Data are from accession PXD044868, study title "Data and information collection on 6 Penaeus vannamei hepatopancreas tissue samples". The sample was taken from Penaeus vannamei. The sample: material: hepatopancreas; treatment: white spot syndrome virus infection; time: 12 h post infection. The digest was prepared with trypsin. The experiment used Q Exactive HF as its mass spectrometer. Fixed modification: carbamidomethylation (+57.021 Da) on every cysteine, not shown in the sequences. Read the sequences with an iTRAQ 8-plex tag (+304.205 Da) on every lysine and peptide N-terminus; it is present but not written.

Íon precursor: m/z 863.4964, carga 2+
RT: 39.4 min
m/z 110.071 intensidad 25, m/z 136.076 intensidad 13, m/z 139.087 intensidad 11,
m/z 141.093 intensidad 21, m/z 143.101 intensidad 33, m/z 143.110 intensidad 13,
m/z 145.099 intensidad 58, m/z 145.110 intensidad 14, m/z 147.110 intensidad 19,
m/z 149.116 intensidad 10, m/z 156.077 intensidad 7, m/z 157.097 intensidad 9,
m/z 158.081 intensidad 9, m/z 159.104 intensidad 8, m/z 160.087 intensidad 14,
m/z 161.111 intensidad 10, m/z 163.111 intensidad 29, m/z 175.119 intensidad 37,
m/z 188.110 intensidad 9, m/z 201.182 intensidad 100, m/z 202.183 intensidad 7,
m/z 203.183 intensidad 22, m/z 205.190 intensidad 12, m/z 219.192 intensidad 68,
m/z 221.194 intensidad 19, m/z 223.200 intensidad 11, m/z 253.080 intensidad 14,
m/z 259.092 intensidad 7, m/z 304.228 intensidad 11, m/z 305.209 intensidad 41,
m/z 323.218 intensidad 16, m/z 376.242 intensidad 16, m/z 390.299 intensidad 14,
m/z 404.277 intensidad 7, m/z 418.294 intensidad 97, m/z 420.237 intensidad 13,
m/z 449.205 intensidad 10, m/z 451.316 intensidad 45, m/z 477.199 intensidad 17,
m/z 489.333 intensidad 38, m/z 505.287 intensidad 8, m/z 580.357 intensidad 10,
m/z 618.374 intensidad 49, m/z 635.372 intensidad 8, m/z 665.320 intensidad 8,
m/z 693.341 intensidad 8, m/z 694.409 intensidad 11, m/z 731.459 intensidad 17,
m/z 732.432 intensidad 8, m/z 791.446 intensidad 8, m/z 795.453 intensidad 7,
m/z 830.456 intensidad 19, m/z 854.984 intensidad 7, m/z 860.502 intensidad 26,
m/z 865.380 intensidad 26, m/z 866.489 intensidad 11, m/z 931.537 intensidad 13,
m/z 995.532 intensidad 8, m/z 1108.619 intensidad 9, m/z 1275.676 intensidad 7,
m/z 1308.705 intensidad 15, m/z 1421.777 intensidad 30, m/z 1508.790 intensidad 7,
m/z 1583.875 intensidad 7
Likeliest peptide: LAELEATNEK (firm)
Elemental formula: C61[13C]14H128N18[15N]2O25; Monoisotopic mass: 1724.9770 Da; Protein's organism: Penaeus vannamei; Neutral mass: 1724.978 Da; Order not shown by the fragments: none
Assigned peaks: 418.294 (b1); 618.374 (b3); 451.316 (y1); 489.333 (b2); 860.502 (b5); 731.459 (b4); 1308.705 (y9); 390.299 (a1); 931.537 (b6); 866.489 (y5); 694.409 (y3); 580.357 (y2); 1108.619 (y7); 995.532 (y6); 854.984 (parent-NH3++); 1275.676 (b9); 795.453 (y4)